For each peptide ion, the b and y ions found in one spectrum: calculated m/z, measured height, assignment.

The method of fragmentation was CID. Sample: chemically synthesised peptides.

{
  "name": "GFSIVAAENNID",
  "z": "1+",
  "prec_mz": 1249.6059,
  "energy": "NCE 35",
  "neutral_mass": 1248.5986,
  "mz": [575.3188,604.2573,646.3559,675.2944,746.3315,775.3985,845.4000,889.4414,958.4840,1003.4843,1045.5160,1116.5684],
  "I": [20,20,50,70,100,80,70,60,40,190,40,1000],
  "assignment": ["b6","y5","b7","y6","y7","b8","y8","b9","y9","b10","y10","b11"]
}

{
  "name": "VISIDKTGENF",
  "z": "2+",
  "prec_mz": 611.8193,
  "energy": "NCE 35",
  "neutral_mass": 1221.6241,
  "mz": [213.1598,280.1292,300.1918,409.1718,413.2758,466.1932,505.7431,528.3028,529.2798,562.2852,567.2409,656.3978,695.3359,757.4454,810.3629,814.4669,923.4469,943.5095,1010.4789,1057.5524],
  "I": [170,40,50,20,30,20,110,100,180,50,80,50,60,30,310,30,130,130,1000,50],
  "assignment": ["b2","y2","b3","y3","b4","y4","y9^2","b5","b10^2","y10^2","y5","b6","y6","b7","y7","b8","y8","b9","y9","b10"]
}

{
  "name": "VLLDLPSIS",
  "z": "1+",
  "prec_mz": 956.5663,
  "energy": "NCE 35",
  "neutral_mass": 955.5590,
  "mz": [403.2187,441.2708,516.3028,554.3548,631.3297,651.4076,738.4396,744.4138,851.5237,857.4979],
  "I": [420,100,60,240,20,40,270,40,1000,30],
  "assignment": ["y4","b4","y5","b5","y6","b6","b7","y7","b8","y8"]
}

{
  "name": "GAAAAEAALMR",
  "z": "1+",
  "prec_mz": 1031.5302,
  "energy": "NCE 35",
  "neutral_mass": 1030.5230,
  "mz": [306.1594,342.1772,471.2198,490.2806,542.2569,561.3177,613.2940,690.3604,726.3781,761.3975,832.4346,857.4186,903.4717,974.5088],
  "I": [40,50,30,50,150,1000,280,30,300,60,90,80,200,40],
  "assignment": ["y2","b5","b6","y4","b7","y5","b8","y6","b9","y7","y8","b10","y9","y10"]
}

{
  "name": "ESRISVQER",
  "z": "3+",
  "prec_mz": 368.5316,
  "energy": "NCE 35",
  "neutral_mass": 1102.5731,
  "mz": [175.1190,217.0819,266.1479,304.1616,309.6639,336.6874,432.2201,531.2885,618.3206],
  "I": [20,240,140,400,70,40,1000,100,20],
  "assignment": ["y1","b2","y4^2","y2","y5^2","b6^2","y3","y4","y5"]
}

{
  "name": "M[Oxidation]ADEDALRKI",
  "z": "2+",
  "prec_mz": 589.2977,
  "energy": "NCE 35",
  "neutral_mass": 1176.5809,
  "mz": [219.0798,260.1969,334.1067,416.2980,422.7480,459.7029,463.1493,480.2614,515.7800,523.7504,529.3820,578.1763,600.4191,649.2134,715.4461,762.2974,844.4887,918.3986,959.5156],
  "I": [539,154,461,461,308,154,231,385,308,769,308,615,1000,77,692,154,846,461,615],
  "assignment": ["b2","y2","b3","y3","y7^2","b8^2","b4","y8^2","y9^2","b9^2","y4","b5","y5","b6","y6","b7","y7","b8","y8"]
}

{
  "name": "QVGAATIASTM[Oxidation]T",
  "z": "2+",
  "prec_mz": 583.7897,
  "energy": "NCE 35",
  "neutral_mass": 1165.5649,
  "mz": [228.1343,267.1009,285.1557,356.1928,368.1486,427.2299,455.1806,526.2177,528.2776,639.3018,641.3617,712.3988,740.3495,799.4308,811.3866,882.4237,900.4785,939.4452,1047.5139],
  "I": [60,200,20,60,260,160,720,1000,300,340,760,760,240,260,100,220,220,60,180],
  "assignment": ["b2","y2","b3","b4","y3","b5","y4","y5","b6","y6","b7","b8","y7","b9","y8","y9","b10","y10","b11"]
}

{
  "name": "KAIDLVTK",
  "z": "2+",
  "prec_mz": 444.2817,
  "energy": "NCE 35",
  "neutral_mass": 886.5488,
  "mz": [147.1128,200.1394,248.1605,313.2234,344.7156,347.2289,371.2289,380.2342,428.2504,460.3130,541.3344,575.3399,640.4028,688.4240,741.4505,759.4611],
  "I": [90,40,140,40,20,40,20,20,230,280,30,160,120,460,150,1000],
  "assignment": ["y1","b2","y2","b3","y6^2","y3","b7^2","y7^2","b4","y4","b5","y5","b6","y6","b7","y7"]
}

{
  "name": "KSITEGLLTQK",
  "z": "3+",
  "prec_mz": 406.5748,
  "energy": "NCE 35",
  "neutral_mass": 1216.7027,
  "mz": [147.1128,188.6132,215.6366,245.1552,275.1714,280.1579,301.6972,308.6687,329.2183,330.2080,365.2107,376.2191,394.7292,421.7527,430.2660,445.2531,472.2766,489.3031,536.3058,545.3112,559.3086,602.3872,616.3301,659.4086,729.4141,842.4982],
  "I": [40,20,20,490,50,40,100,90,50,200,430,750,760,370,60,30,210,1000,100,30,190,50,500,110,360,20],
  "assignment": ["y1","y3^2","b4^2","y4^2","y2","b5^2","y5^2","b6^2","b3","y6^2","b7^2","y3","y7^2","b8^2","b4","y8^2","b9^2","y4","b10^2","y10^2","b5","y5","b6","y6","b7","b8"]
}

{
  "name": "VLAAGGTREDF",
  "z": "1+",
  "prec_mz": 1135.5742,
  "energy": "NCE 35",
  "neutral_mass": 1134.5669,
  "mz": [726.4257,781.3475,852.3846,855.4683,923.4218,970.4952],
  "I": [60,20,20,60,30,1000],
  "assignment": ["b8","y7","y8","b9","y9","b10"]
}

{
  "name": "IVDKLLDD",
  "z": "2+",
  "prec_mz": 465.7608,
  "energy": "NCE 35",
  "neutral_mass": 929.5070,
  "mz": [213.1598,249.0717,328.1867,362.1558,399.2420,456.2816,569.3657,603.3348,682.4498,718.3618,797.4767,817.4302],
  "I": [270,100,20,20,70,30,20,30,140,1000,70,100],
  "assignment": ["b2","y2","b3","y3","b7^2","b4","b5","y5","b6","y6","b7","y7"]
}